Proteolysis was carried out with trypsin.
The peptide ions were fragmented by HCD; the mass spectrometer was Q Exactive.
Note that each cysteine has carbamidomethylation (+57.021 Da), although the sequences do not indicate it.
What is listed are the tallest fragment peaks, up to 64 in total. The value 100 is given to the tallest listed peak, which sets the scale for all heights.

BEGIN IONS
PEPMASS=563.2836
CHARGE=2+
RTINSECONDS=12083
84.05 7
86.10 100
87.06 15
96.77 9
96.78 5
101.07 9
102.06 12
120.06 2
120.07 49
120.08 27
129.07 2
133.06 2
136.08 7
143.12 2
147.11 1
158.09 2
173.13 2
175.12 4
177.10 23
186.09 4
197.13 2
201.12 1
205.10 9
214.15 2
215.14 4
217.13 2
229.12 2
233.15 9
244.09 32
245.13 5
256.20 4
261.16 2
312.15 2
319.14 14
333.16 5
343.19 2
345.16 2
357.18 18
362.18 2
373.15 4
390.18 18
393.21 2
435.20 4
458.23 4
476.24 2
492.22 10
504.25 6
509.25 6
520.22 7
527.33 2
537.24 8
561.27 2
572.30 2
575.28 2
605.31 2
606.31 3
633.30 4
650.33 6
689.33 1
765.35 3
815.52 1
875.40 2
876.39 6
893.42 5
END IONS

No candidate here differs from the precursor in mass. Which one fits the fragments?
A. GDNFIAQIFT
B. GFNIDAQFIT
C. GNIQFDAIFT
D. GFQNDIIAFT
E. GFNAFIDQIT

Best fit: E

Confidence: 99%
Fragment assignments: {"84.05": "imm Q-NH3", "86.10": "imm L/I", "87.06": "imm N", "101.07": "imm Q", "102.06": "y1-H2O", "120.07": "y1", "120.08": "imm F", "158.09": "internal NA-CO", "177.10": "a2", "186.09": "internal NA", "201.12": "internal ID-CO", "205.10": "b2", "215.14": "y2-H2O", "229.12": "internal ID", "233.15": "y2", "244.09": "internal DQ", "261.16": "internal FI", "319.14": "b3", "333.16": "internal FNA", "343.19": "y3-H2O", "357.18": "internal IDQ", "362.18": "a4", "373.15": "b4-NH3", "390.18": "b4", "458.23": "y4-H2O", "476.24": "y4", "504.25": "internal FIDQ", "509.25": "a5", "520.22": "b5-NH3", "537.24": "b5", "633.30": "b6-NH3", "650.33": "b6", "765.35": "b7", "875.40": "b8-H2O", "876.39": "b8-NH3", "893.42": "b8"}